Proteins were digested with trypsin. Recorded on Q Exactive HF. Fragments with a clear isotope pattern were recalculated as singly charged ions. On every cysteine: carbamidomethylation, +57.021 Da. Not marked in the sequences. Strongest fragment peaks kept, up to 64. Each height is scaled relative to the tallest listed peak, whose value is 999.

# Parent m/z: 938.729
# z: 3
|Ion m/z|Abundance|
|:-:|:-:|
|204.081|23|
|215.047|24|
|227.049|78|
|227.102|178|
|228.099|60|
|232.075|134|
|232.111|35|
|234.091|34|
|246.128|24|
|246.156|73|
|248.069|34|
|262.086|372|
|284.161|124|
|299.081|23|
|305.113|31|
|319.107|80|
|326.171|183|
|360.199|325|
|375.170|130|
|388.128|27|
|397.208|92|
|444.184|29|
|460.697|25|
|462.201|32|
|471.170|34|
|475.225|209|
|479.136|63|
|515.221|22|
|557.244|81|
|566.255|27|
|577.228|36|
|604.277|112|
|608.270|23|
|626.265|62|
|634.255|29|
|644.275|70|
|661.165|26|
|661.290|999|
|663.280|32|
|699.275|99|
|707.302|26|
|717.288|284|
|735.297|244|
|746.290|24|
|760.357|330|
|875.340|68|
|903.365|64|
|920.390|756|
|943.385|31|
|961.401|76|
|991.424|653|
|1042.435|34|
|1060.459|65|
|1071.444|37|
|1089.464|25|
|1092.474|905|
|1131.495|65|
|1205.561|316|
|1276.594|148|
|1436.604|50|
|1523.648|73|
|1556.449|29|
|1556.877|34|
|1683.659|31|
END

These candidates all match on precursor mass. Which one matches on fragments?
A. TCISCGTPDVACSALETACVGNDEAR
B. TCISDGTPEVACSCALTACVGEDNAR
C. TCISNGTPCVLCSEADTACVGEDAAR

The answer is B, TCISDGTPEVACSCALTACVGEDNAR. Count of matched b and y ions: 11 for A, 21 for B and 4 for C.

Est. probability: 0.99
Fragment assignments: 204.08 is internal AC-CO; 227.10 is internal PE; 232.08 is internal AC; 234.09 is a2+; 246.16 is y2+; 248.07 is internal CS; 262.09 is b2+; 319.11 is internal ACS; 326.17 is internal PEV; 360.20 is y3+; 375.17 is b3+; 397.21 is internal PEVA; 460.70 is y8++; 462.20 is b4+; 475.23 is y4+; 479.14 is internal ACSC; 577.23 is b5+; 634.26 is b6+; 644.28 is internal PEVACS; 661.29 is y6+; 707.30 is a7+; 717.29 is b7-H2O+; 735.30 is b7+; 760.36 is y7+; 903.37 is y8-NH3+; 920.39 is y8+; 943.39 is b9-H2O+; 961.40 is b9+; 991.42 is y9+; 1060.46 is b10+; 1092.47 is y10+; 1131.50 is b11+; 1205.56 is y11+; 1276.59 is y12+; 1523.65 is y14+